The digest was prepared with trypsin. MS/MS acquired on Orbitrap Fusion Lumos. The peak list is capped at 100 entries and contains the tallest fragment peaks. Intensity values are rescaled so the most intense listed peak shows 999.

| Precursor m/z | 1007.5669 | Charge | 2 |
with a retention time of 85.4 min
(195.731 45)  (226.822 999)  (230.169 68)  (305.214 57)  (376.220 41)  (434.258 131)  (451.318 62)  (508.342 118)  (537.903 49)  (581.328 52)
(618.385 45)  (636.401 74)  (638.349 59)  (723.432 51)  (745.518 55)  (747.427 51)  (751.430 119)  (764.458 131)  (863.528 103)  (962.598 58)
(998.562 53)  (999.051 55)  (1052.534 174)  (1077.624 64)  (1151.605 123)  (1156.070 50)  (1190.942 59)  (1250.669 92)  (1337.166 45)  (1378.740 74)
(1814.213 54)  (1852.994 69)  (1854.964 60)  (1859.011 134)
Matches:
1. (+304.21)-EFGLWDVVQQGK(+304.21) - 0.99
Theoretical neutral mass: 2013.1181 Da
Mass error: +0.6 ppm
Backbone bonds with an ion: 11 of 11
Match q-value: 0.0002
Measured neutral mass: 2013.119 Da
Stretches of unproven order: none
Peak annotations: 451.318 (y(1)+) | 508.342 (y(2)+) | 636.401 (y(3)+) | 764.458 (y(4)+) | 863.528 (y(5)+) | 962.598 (y(6)+) | 1077.624 (y(7)+) | 434.258 (b(1)+) | 581.328 (b(2)+) | 638.349 (b(3)+) | 751.430 (b(4)+) | 1052.534 (b(6)+) | 1151.605 (b(7)+) | 1250.669 (b(8)+) | 1378.740 (b(9)+) | 747.427 (y(4)-NH3+) | 998.562 (prec-H2O++) | 999.051 (prec-NH3++) | 305.214 (cleaved tag)